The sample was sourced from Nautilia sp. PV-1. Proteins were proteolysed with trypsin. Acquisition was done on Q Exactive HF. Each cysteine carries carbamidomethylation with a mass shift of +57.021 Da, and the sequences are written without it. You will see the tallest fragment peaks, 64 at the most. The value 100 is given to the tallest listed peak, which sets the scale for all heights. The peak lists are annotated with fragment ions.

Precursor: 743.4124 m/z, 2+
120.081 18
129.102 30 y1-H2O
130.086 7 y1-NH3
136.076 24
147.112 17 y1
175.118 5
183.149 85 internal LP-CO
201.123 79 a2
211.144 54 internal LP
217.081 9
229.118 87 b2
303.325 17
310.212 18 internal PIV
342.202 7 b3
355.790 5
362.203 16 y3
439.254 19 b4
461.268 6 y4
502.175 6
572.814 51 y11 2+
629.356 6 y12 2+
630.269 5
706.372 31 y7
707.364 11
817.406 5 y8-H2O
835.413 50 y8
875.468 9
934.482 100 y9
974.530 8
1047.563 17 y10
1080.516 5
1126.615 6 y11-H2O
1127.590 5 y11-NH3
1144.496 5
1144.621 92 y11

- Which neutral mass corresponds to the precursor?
  (m/z − 1.00728) × 2 = 1484.810 Da.

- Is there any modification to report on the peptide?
  The answer is no.

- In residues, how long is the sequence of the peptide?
  14 residues long.

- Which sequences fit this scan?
  DLLPIVEGSTVNTK, probability 99%

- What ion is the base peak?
  The peak at m/z 934.482 is assigned to y9, which represents the last 9 residues (VEGSTVNTK), charge 1+.

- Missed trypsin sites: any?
  The peptide contains none.